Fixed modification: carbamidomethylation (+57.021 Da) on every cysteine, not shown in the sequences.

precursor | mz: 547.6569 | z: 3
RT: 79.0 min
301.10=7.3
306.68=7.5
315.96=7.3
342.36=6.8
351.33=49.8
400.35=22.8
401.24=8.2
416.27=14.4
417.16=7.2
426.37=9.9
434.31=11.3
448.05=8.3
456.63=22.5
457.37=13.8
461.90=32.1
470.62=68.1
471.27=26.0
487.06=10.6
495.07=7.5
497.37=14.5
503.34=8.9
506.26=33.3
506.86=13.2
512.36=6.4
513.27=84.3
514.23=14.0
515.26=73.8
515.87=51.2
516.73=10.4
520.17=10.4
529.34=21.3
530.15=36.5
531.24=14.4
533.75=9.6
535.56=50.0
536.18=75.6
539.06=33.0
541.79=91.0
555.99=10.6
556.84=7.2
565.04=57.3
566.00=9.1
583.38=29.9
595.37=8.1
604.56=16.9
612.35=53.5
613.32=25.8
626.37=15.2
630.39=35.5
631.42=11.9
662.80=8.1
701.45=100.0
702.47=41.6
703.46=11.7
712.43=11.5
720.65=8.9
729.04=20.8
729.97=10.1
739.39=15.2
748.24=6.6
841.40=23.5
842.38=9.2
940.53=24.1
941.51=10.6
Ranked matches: {"ALTNLVGN[Deamidated]GVATIVVAK": "good"}
Elemental formula: C73H129N19O23; Theoretical neutral mass: 1639.9509 Da; Precursor error: -1.2 ppm; Explained intensity: 60%; Species: Escherichia coli; Residues the ladder does not order: A1-L2, T3-L5, N8-G9
Annotated peaks: 315.96 is y6(2+) | 351.33 is y7(2+) | 416.27 is y4 | 461.90 is b10-H2O(2+) | 470.62 is b10(2+) | 487.06 is y10(2+) | 497.37 is b11-H2O(2+) | 506.26 is b11(2+) | 512.36 is y5-NH3 | 513.27 is b5 | 514.23 is b5 iso1 | 515.26 is y11(2+) | 529.34 is y5 | 541.79 is precursor-H2O(3+) | 565.04 is y12(2+) | 595.37 is b6-NH3 | 612.35 is b6 | 630.39 is y6 | 631.42 is y6 iso1 | 662.80 is b14(2+) | 701.45 is y7 | 702.47 is y7 iso1 | 712.43 is b15(2+) | 729.04 is y15(2+) | 748.24 is b16(2+) | 841.40 is b9 | 842.38 is b9 iso1 | 940.53 is b10 | 941.51 is b10 iso1

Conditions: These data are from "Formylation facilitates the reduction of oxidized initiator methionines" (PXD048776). Sample species: Escherichia coli. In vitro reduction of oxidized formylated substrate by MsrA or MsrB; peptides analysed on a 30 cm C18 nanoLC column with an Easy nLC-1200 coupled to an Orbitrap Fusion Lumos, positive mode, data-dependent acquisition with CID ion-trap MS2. Conditions of this sample: method: C18 nanoLC, Orbitrap Fusion Lumos, positive mode, DDA CID. Proteolysis was carried out with trypsin. Fragmented using CID. The fragment scans are low resolution (about ±0.5 m/z).